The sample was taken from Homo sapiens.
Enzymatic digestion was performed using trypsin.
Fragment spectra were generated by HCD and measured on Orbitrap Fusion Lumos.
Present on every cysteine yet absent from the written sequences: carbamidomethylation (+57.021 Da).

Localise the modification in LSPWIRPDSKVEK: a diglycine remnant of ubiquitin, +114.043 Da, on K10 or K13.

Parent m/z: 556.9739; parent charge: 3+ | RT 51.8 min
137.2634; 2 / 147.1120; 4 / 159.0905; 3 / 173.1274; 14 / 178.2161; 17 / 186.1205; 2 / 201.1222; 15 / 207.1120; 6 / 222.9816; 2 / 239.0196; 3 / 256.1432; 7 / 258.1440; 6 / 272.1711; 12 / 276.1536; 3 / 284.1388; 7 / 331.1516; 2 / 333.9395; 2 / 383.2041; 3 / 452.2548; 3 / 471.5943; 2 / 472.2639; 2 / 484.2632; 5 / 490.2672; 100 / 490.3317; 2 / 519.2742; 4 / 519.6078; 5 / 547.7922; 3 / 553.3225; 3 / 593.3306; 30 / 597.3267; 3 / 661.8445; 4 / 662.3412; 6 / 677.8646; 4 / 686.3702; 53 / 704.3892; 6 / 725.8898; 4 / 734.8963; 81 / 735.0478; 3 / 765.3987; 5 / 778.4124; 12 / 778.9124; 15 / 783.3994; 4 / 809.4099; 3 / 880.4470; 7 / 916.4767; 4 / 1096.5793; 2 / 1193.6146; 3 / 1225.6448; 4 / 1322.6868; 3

Placement on K10 fits y1 at 147.1120 and y2 at 276.1536; placement on K13 does not. The modified residue is K10: LSPWIRPDSK(gg)VEK.

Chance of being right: 0.99
Assigned peaks:
y1	147.1120
imm(W)	159.0905
a2	173.1274
b2	201.1222
internal PW-CO	256.1432
y2-H2O	258.1440
y2	276.1536
internal PW	284.1388
y11+++	490.2672
y12+++	519.2742
y12+++ isotope	519.6078
internal PWIR	553.3225
y9++	593.3306
y10-NH3++	677.8646
y10++	686.3702
y5	704.3892
y11-H2O++	725.8898
y11++	734.8963
internal PWIRPD	765.3987
y12++	778.4124
y12++ isotope	778.9124
y7	916.4767